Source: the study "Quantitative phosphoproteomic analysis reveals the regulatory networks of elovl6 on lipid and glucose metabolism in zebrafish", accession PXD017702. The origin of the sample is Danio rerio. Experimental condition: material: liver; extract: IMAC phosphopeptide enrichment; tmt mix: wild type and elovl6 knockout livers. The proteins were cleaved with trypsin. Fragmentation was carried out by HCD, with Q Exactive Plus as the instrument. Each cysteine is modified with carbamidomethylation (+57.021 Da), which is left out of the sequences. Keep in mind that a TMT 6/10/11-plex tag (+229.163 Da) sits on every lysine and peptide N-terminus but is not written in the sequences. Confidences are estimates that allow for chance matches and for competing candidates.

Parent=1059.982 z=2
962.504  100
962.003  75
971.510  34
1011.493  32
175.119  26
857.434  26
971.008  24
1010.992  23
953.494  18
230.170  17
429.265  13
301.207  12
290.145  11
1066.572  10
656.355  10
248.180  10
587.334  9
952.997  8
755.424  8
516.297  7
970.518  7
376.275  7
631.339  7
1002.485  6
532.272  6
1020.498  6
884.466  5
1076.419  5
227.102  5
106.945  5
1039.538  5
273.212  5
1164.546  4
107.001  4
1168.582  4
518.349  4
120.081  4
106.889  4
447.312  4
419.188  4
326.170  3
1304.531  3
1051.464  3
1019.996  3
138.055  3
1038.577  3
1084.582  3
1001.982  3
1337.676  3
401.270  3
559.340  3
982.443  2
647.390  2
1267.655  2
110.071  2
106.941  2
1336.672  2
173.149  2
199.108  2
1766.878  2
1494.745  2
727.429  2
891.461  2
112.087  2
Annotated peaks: 175.119 y1 +R, 290.145 y2 +D, 419.188 y3 +E, 532.272 y4 +L, 631.339 y5 +V, 857.434 y7 +PE, 970.518 y8 +I, 301.207 b1 +A, 429.265 b2 +Q, 516.297 b3 +S, 587.334 b4 +A, 982.443 b7 +S(+79.97)VE, 953.494 y8-NH3, 1039.538 y9-H3PO4, 1168.582 y10-H3PO4, 1267.655 y11-H3PO4, 656.355 b5-H3PO4, 755.424 b6-H3PO4, 884.466 b7-H3PO4, 1164.546 b9-H3PO4, 273.212 a1, 401.270 a2, 559.340 a4, 1010.992 precursor-H3PO4++, 1051.464 precursor-NH3++, 326.170 int(PEV), 112.087 R-NH3 immonium, 230.170 intact tag, 1011.493 precursor-H3PO4++ 13C
Best match: AQSAS(+79.97)VES(+79.97)IPEVLEDR
Confidence in the match: 0.99
Elemental formula: C80[13C]4H142N21[15N]O37P2
Theoretical neutral mass: 2117.9486 Da
Bond coverage: 12 of 15
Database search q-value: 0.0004